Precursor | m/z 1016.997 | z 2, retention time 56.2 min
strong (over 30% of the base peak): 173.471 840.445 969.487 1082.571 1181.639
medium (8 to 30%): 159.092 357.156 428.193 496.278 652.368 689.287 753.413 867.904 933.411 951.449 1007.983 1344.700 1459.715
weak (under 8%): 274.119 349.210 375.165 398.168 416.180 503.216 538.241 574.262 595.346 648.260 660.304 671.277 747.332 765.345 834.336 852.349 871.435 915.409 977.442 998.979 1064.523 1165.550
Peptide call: WSTAGADYVIESTGVFTTK, 95%
PTMs: none | Formula: C92H137N21O31 | Monoisotopic mass: 2031.9789 Da | Precursor neutral mass: 2031.979 Da
Peak annotations:
159.092,Imm-W
274.119,b2
349.210,y3
357.156,b3-H2O
375.165,b3
428.193,b4-H2O
496.278,y4
574.262,b6
595.346,y5
652.368,y6
671.277,b7-H2O
689.287,b7
753.413,y7
834.336,b8-H2O
840.445,y8
852.349,b8
871.435,y17-H2O++
933.411,b9-H2O
969.487,y9
1007.983,precursor-H2O++
1082.571,y10
1181.639,y11
1344.700,y12
1459.715,y13

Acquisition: The sample comes from Schizosaccharomyces japonicus. Sample conditions: material: vegetative cells; genotype: parental strain (untagged); treatment: no bait (parental control); extract: streptavidin enrichment of biotinylated proteins. The enzyme used for digestion was trypsin. Fragmentation: HCD; instrument: Orbitrap Fusion.